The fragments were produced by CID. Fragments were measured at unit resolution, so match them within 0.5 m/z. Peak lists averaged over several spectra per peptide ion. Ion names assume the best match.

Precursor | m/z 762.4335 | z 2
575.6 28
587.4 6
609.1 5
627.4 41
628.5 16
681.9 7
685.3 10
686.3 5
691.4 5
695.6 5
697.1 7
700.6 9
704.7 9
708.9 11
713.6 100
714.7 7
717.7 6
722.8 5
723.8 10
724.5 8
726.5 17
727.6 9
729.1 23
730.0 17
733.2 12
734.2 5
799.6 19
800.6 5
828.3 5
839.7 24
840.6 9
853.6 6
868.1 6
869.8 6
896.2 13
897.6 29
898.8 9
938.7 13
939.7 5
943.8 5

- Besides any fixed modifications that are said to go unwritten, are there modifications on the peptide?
  Yes: phosphorylation on T3.

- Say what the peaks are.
  y(6) = 627.4, y(7) +V = 726.5, y(8) +L = 839.7, y(9) +V = 938.7, b(5) = 685.3, b(7) +LV = 897.6, y(11)-H3PO4^2+ = 575.6, b(5)-H3PO4 = 587.4, b(7)-H3PO4 = 799.6, prec-H3PO4^2+ = 713.6, y(6) iso1 = 628.5, b(5) iso1 = 686.3, y(7) iso1 = 727.6, b(7)-H3PO4 iso1 = 800.6, y(8) iso1 = 840.6, b(7) iso1 = 898.8, y(9) iso1 = 939.7

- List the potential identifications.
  {"YLT(ph)KVLVPNGVIK": "high"}